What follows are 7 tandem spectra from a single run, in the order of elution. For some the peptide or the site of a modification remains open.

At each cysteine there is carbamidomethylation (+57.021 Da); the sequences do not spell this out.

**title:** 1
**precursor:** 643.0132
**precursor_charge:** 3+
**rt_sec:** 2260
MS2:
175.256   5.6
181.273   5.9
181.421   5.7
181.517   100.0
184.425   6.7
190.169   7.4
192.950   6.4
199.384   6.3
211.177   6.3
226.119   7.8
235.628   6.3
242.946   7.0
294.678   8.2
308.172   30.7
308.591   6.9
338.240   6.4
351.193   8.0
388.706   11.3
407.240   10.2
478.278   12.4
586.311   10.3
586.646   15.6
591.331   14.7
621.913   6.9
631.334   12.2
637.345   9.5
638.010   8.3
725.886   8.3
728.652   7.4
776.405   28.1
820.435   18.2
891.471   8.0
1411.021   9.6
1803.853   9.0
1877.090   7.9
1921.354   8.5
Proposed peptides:
1. AVHVAIKADMATQMATLR, 0.90
Theoretical neutral mass: 1926.0179 Da
Mass error: -0.1 ppm
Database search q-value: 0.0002
Observed mass: 1926.018 Da
Peak identities: b_3+ at 308.172, y_7+ at 820.435, y_16+++ M+1 at 586.646, y_5+ at 591.331, b_5+ at 478.278, y_16+++ at 586.311, b_4+ at 407.240, y_8+ at 891.471, y_6-H2O++ at 351.193

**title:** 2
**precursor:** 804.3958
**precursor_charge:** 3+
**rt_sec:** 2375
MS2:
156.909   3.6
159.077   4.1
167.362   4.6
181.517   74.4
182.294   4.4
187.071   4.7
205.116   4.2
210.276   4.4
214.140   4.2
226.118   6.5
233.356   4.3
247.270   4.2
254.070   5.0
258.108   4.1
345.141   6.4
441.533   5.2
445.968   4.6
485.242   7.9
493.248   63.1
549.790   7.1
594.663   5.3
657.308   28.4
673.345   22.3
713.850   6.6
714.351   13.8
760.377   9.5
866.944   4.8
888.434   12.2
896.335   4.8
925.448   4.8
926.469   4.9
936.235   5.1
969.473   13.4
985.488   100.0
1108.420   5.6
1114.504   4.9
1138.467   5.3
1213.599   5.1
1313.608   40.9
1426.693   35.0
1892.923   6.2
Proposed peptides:
1. DAASPGRGTLNSADIPGASPGCLAR, 0.90
Theoretical neutral mass: 2410.1659 Da
Mass error: -0.1 ppm
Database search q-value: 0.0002
Observed mass: 2410.166 Da
Peak identities: y_10+ at 985.488, y_10++ at 493.248, b_14+ at 1313.608, b_15+ at 1426.693, b_14++ at 657.308, y_6+ at 673.345, y_9+ at 888.434, y_7+ at 760.377, y_11++ at 549.790, b_15++ at 713.850, PGA internal at 226.118, b_4+ at 345.141, b_21+ at 1892.923, y_12+ at 1213.599, b_10+ at 926.469, b_2+ at 187.071, a_2+ at 159.077, b_3+ at 258.108

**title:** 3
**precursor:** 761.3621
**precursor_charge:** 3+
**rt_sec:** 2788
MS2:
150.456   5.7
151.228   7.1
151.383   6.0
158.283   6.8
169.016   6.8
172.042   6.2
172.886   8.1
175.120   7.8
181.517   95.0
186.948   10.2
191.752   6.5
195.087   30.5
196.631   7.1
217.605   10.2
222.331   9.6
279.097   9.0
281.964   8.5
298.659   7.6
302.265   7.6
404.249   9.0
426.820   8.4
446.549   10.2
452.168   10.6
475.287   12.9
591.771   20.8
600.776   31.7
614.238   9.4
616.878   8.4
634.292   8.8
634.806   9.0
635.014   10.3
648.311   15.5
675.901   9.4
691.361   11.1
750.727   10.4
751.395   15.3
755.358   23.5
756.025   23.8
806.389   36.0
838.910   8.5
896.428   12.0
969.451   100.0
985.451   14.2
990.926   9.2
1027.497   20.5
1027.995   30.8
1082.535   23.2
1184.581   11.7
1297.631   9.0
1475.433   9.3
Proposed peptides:
1. GHPYGTFGPANTLYDTDASLGK, 0.90
Theoretical neutral mass: 2281.0651 Da
Mass error: -0.3 ppm
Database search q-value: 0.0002
Observed mass: 2281.064 Da
Peak identities: y_9+ at 969.451, y_8+ at 806.389, b_12++ at 600.776, b_2+ at 195.087, prec-H2O+++ at 755.358, y_10+ at 1082.535, b_12-H2O++ at 591.771, b_13-H2O++ at 648.311, b_10+ at 985.451, y_5+ at 475.287, y_7+ at 691.361, y_12+ at 1297.631, YD internal at 279.097, y_4+ at 404.249

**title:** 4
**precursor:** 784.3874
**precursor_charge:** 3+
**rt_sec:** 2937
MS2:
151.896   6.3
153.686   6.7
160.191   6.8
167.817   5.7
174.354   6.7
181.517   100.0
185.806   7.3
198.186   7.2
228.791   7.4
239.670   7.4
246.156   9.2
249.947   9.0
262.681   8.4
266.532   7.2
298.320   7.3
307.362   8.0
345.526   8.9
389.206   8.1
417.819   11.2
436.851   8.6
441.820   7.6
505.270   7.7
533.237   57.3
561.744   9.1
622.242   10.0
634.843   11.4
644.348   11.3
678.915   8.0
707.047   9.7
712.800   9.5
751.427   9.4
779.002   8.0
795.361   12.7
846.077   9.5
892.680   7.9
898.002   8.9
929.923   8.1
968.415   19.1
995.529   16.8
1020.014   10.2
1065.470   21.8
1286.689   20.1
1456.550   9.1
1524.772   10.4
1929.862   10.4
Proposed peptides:
1. IVDDRWPIKYPPYMSDEAR, 0.60
Observed mass: 2350.140 Da
Peak identities: y_9++ at 533.237, y_9+ at 1065.470, b_10+ at 1286.689, y_8+ at 968.415, b_8+ at 995.529, b_10-H2O++ at 634.843, y_2+ at 246.156

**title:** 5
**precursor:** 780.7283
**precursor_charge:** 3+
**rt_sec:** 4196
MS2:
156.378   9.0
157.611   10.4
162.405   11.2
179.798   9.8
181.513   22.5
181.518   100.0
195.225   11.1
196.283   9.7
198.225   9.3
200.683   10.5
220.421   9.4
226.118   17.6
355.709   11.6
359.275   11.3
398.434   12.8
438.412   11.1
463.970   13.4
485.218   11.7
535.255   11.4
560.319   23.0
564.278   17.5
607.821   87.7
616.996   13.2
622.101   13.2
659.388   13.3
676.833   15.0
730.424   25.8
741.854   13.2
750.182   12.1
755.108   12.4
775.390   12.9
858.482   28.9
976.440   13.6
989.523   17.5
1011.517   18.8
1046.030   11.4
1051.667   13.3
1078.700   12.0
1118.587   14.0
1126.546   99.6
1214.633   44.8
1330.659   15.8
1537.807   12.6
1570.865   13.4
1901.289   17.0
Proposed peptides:
1. ANRWPLCIDPQMQAVNWIK, 0.90
Theoretical neutral mass: 2339.1667 Da
Mass error: -1.6 ppm
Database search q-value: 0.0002
Observed mass: 2339.163 Da
Peak identities: b_9+ at 1126.546, y_10++ at 607.821, y_10+ at 1214.633, y_7+ at 858.482, y_6+ at 730.424, y_4+ at 560.319, b_8+ at 1011.517, PQ internal at 226.118, y_8+ at 989.523, y_5+ at 659.388, b_12++ at 741.854, PQMQ internal at 485.218

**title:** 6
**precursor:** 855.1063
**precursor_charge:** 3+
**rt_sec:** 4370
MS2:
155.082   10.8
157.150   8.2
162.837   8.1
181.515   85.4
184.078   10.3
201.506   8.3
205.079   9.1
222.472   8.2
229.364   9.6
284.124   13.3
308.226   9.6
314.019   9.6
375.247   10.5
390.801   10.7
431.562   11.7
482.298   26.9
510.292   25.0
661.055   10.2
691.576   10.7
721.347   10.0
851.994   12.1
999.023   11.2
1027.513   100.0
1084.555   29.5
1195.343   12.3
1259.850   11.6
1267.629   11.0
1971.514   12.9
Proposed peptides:
1. GPELLPSIFLNDTTSGKTDGMTLR, 0.60
Observed mass: 2562.297 Da
Peak identities: y_19++ at 1027.513, a_5+ at 482.298, b_5+ at 510.292, b_3+ at 284.124, y_12+ at 1267.629, b_2+ at 155.082

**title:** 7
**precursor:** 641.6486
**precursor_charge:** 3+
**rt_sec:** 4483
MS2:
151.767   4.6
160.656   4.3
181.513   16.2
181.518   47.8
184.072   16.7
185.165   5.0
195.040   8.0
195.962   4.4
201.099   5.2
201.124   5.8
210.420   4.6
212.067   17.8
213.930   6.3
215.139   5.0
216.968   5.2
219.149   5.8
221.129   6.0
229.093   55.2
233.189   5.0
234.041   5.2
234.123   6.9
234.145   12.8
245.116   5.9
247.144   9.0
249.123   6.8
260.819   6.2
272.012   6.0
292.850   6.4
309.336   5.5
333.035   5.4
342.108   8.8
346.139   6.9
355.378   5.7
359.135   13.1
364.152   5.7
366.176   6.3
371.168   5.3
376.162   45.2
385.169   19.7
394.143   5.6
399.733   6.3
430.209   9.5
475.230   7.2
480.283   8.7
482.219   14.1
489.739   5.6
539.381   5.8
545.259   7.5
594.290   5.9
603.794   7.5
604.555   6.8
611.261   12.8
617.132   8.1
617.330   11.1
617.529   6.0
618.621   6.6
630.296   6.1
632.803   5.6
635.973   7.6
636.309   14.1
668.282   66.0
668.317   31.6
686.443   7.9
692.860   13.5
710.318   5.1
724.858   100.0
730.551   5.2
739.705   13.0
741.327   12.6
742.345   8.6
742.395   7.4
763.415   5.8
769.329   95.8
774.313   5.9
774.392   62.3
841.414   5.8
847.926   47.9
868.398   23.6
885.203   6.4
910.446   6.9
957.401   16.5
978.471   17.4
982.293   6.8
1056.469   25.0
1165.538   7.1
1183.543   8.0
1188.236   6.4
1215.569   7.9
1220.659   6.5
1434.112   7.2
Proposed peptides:
1. NNFVLEDLHVM[Oxidation]DFVSK, 0.99
Theoretical neutral mass: 1921.9244 Da
Mass error: -0.2 ppm
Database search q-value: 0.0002
Observed mass: 1921.924 Da
Peak identities: y_12++ at 724.858, y_13++ at 774.392, b_2+ at 229.093, y_14++ at 847.926, b_3+ at 376.162, y_11++ at 668.317, b_2-NH3+ at 212.067, y_8+ at 978.471, prec-NH3+++ M+1 at 636.309, y_12-CH4SO++ at 692.860, b_3-NH3+ at 359.135, y_2+ at 234.145, y_4+ at 480.283, y_6+ at 742.345, prec-NH3+++ at 635.973, y_10++ at 603.794, y_13-CH4SO++ at 742.395, b_4+ at 475.230, DLH internal at 366.176, y_7+ at 841.414, y_8++ at 489.739, a_2+ at 201.099
Another precursor seems to contribute: FTDFMVTDVVTGECFR [z=3] - b_2+ at 249.123, b_3+ at 364.152, y_3+ at 482.219, y_4+ at 611.261, y_5+ at 668.282, b_6+ at 741.327, y_6+ at 769.329, y_7+ at 868.398, b_8+ at 957.401, b_9+ at 1056.469, y_10+ at 1183.543

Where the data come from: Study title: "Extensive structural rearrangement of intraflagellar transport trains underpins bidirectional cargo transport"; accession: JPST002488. The specimen is from Chlamydomonas reinhardtii. Sample details: strain: CC-4422 (dhc1b-3, mt+); genotype: dhc1b-3 temperature-sensitive dynein-2 heavy chain mutant; material: cilia; treatment: 34 °C for 10 hours, in situ DSSO cross-linking; medium: Tris-acetate-phosphate (TAP); extract: DSSO cross-linked peptides, size exclusion chromatography fraction; fraction: SEC C4. For digestion, trypsin was used. Instrument | Orbitrap Eclipse.